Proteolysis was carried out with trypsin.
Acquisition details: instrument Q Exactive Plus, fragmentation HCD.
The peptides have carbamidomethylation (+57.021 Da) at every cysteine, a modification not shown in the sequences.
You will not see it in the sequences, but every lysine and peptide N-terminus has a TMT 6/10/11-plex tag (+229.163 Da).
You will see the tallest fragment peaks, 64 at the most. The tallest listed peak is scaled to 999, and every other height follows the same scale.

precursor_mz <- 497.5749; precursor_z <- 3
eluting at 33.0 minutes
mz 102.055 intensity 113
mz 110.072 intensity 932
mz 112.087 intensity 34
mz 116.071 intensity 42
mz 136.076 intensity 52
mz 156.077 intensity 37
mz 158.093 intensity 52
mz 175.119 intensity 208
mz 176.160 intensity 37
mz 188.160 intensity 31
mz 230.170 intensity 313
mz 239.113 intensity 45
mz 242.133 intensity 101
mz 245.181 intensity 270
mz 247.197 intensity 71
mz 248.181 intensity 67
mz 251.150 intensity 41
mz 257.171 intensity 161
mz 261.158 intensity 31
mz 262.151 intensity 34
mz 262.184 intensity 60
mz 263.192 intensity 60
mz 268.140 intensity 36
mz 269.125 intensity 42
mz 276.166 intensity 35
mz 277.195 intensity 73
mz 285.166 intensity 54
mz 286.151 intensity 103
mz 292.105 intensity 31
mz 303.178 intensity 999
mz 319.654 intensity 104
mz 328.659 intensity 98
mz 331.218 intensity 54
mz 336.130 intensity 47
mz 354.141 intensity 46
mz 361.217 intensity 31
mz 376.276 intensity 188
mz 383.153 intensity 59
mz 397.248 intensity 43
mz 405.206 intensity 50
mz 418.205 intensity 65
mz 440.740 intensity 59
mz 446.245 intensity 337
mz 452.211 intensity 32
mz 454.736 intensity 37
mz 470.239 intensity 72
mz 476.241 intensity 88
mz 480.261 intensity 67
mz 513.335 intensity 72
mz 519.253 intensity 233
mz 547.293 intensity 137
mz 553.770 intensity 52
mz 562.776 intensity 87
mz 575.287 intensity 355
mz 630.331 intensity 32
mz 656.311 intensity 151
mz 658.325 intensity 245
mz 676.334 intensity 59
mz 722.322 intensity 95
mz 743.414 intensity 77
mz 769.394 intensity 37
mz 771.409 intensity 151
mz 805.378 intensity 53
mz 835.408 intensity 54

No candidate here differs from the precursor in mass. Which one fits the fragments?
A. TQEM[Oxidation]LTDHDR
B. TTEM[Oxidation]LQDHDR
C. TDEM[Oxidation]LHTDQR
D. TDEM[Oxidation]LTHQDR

Answer: C

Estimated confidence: 99%
Peak assignments:
y1 175.119
y2 303.178
y3 418.205
y4 519.253
y5 656.311
y5^2 328.659
y6 769.394
b1 331.218
b2 446.245
b3 575.287
b4 722.322
b5 835.408
y1-NH3 158.093
y2-H2O 285.166
y2-NH3 286.151
y5-H2O^2 319.654
b4-CH4SO 658.325
b5-CH4SO 771.409
a3 547.293
prec-CH4SO^3 476.241
HT internal 239.113
LH internal 251.150
HTD-H2O internal 336.130
HTD internal 354.141
immonium E 102.055
immonium H 110.072
immonium R-NH3 112.087
intact tag 230.170